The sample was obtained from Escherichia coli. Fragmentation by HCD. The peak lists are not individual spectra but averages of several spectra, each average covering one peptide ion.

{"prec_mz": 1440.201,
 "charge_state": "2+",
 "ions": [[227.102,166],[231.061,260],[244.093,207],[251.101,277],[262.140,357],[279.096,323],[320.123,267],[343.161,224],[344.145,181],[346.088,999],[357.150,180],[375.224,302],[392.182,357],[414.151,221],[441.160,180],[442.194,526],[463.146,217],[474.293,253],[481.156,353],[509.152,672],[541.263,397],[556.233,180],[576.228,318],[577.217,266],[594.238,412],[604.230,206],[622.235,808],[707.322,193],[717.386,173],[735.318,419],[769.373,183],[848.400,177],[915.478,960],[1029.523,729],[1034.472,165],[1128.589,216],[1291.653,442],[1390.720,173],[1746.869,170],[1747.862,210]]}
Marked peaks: b2 (231.061) | NE internal (244.093) | DY-CO internal (251.101) | y2 (262.140) | DY internal (279.096) | NEV internal (343.161) | b3 (346.088) | NNQ internal (357.150) | y3 (375.224) | DYL internal (392.182) | PTNE internal (442.194) | y4 (474.293) | a4 (481.156) | b4 (509.152) | PTNEV internal (541.263) | a5 (594.238) | b5-H2O (604.230) | b5 (622.235) | a6 (707.322) | b6 (735.318) | b7 (848.400) | y8 (915.478) | y9 (1029.523) | b9 (1034.472) | y10 (1128.589) | y11 (1291.653) | y12 (1390.720) | y15 (1746.869) | y15 isotope (1747.862)
Proposed sequence: N(deam)DDYLILDAVNNQVYVNPTNEVIDK
Posterior probability: 0.99
Modified residues: deamidation on N1; Formula: C126H195N31O46; Matched intensity: 82%; Cleavages seen: 16 of 24; Species: Escherichia coli; Order taken from the database: N1-D2, D8-A9, N11-Q13, P18-E21, D24-K25